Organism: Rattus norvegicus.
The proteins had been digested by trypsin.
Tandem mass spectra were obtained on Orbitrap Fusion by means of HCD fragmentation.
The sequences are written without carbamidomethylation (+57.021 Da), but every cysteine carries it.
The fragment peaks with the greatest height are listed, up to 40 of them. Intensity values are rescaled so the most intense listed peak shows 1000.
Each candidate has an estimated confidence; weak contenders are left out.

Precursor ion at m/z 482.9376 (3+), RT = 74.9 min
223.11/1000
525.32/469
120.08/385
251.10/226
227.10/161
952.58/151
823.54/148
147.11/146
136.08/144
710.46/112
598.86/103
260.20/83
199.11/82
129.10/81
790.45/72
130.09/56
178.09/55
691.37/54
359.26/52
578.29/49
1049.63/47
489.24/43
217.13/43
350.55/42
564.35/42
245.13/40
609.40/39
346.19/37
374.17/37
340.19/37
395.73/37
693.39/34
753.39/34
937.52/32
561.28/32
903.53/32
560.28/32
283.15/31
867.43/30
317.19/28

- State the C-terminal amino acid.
  It is lysine (K).

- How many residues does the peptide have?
  Number of residues: 12.

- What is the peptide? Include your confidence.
  * SYFPEITHIVIK: 99%

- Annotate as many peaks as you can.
  147.11: y_1; 260.20: y_2; 359.26: y_3; 609.40: y_5; 710.46: y_6; 823.54: y_7; 952.58: y_8; 1049.63: y_9; 525.32: y_9++; 350.55: y_9+++; 598.86: y_10++; 251.10: b_2; 129.10: y_1-H2O; 130.09: y_1-NH3; 223.11: a_2; 199.11: internal PE-CO; 217.13: internal FP-CO; 227.10: internal PE; 245.13: internal FP; 340.19: internal PEI; 374.17: internal FPE; 578.29: internal PEITH; 120.08: imm(F); 136.08: imm(Y)